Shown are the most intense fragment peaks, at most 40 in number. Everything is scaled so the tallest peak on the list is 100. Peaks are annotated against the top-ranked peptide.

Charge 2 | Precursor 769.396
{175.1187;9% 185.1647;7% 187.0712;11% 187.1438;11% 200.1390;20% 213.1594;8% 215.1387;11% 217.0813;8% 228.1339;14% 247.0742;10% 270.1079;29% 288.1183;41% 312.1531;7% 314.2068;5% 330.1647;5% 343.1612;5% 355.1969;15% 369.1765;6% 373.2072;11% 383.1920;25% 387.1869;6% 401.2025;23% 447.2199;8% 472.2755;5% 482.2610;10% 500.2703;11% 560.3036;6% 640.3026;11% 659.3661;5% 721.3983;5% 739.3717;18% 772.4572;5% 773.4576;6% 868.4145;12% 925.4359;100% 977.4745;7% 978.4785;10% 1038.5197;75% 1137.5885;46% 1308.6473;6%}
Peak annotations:
175.1187  y1
640.3026  y5
739.3717  y6
868.4145  y7
925.4359  y8
1038.5197  y9
1137.5885  y10
187.0712  b2
288.1183  b3
401.2025  b4
500.2703  b5
270.1079  b3-H2O
383.1920  b4-H2O
482.2610  b5-H2O
373.2072  a4
472.2755  a5
185.1647  int(IV-CO)
187.1438  int(TI-CO)
213.1594  int(IV)
215.1387  int(TI)
217.0813  int(DT)
312.1531  int(DTI-H2O)
314.2068  int(TIV)
330.1647  int(DTI)
343.1612  int(EVN)
Possible sequences:
#1 ADTIVLGEVNSYTR, confident, 99%
Modified residues: none; Intensity explained: 80%; Backbone bonds with an ion: 9 of 13; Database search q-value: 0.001; Taxon: Ruegeria pomeroyi; Neutral mass: 1536.777 Da; Residues the ladder does not order: A1-D2, N10-T13

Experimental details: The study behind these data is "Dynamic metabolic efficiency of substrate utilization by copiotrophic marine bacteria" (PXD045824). Species listed for the study: Alteromonas macleodii and Ruegeria pomeroyi DSS-3. Sample conditions: strain: DSS-3; material: cells; medium: acetate. Digestion protease: trypsin. Instrument used: Orbitrap Fusion.